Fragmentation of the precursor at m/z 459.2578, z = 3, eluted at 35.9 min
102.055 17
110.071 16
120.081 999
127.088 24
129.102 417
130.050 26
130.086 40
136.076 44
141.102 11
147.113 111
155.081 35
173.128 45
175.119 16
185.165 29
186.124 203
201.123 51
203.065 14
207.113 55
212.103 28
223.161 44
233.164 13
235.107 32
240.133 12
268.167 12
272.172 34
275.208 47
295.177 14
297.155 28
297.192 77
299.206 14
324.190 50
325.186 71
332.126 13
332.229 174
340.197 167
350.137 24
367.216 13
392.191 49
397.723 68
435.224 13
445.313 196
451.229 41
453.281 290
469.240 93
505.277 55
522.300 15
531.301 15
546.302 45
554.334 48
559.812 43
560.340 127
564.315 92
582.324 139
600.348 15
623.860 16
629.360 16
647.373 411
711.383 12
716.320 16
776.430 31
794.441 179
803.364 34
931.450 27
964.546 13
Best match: (+42.01)-SKGPGLFSDIGKK
Match confidence: almost certain
Modified residues: acetylation on the N-terminus
Molecular formula: C62H102N16O19
Monoisotopic mass: 1374.7507 Da
Share of listed intensity explained: 82%
Bonds covered: 12 of 12
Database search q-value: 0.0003
Neutral mass: 1374.752 Da
Stretches of unproven order: none
Peaks accounted for:
102.055 17 a1
110.071 16 n/a
120.081 999 immonium F
127.088 24 int. GP-28
129.102 417 y1-18
130.050 26 b1
130.086 40 y1-17
136.076 44 n/a
141.102 11 n/a
147.113 111 y1
155.081 35 int. GP
173.128 45 n/a
175.119 16 n/a
185.165 29 n/a
186.124 203 int. KG
201.123 51 n/a
203.065 14 int. SD
207.113 55 int. FS-28
212.103 28 int. GPG
223.161 44 y4^2
233.164 13 n/a
235.107 32 int. FS
240.133 12 b2-18
268.167 12 int. PGL
272.172 34 n/a
275.208 47 y2
295.177 14 n/a
297.155 28 b3-18
297.192 77 n/a
299.206 14 int. IGK
324.190 50 y6^2
325.186 71 int. GPGL
332.126 13 int. FSD-18
332.229 174 y3
340.197 167 int. KGPG
350.137 24 int. FSD
367.216 13 n/a
392.191 49 n/a
397.723 68 y7^2
435.224 13 n/a
445.313 196 y4
451.229 41 b5-18
453.281 290 n/a
469.240 93 b5
505.277 55 n/a
522.300 15 y10-18^2
531.301 15 y10^2
546.302 45 n/a
554.334 48 n/a
559.812 43 y11^2
560.340 127 y5
564.315 92 b6-18
582.324 139 b6
600.348 15 n/a
623.860 16 y12^2
629.360 16 y6-18
647.373 411 y6
711.383 12 b7-18
716.320 16 n/a
776.430 31 y7-18
794.441 179 y7
803.364 34 n/a
931.450 27 b9
964.546 13 y9

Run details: Protein cleavage by trypsin. MS/MS acquired on Q Exactive HF.